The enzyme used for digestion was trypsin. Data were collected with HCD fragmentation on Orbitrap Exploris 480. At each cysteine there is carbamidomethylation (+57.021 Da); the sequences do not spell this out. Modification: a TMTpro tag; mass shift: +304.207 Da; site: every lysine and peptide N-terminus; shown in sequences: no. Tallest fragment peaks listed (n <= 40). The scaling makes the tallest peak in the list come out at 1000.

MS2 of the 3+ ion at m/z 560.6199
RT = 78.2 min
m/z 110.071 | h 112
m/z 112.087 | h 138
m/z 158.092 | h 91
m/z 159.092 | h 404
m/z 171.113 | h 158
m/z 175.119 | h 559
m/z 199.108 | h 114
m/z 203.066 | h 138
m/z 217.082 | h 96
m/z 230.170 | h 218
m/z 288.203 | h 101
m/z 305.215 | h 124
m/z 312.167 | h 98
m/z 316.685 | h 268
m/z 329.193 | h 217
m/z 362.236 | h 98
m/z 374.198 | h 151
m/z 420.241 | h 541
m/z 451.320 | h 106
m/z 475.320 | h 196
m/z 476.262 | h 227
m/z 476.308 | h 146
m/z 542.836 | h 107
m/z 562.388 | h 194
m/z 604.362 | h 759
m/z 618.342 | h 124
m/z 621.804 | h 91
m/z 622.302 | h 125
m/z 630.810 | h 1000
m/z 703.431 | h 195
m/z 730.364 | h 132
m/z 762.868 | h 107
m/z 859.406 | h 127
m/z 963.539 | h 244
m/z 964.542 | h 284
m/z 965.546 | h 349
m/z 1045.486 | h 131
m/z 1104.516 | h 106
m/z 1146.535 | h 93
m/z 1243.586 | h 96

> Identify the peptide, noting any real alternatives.
DPTWEDRFPGR [secure]

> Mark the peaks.
175.119 (y1), 329.193 (y3), 476.262 (y4), 316.685 (y5 2+), 374.198 (y6 2+), 630.810 (y10 2+), 420.241 (b1), 618.342 (b3), 158.092 (y1-NH3), 312.167 (y3-NH3), 730.364 (y6-NH3), 859.406 (y7-NH3), 1045.486 (y8-NH3), 1146.535 (y9-NH3), 1243.586 (y10-NH3), 621.804 (y10-H2O 2+), 622.302 (y10-NH3 2+), 171.113 (PT-CO internal), 199.108 (PT internal), 112.087 (imm(R-NH3)), 159.092 (imm(W)), 305.215 (tag ion)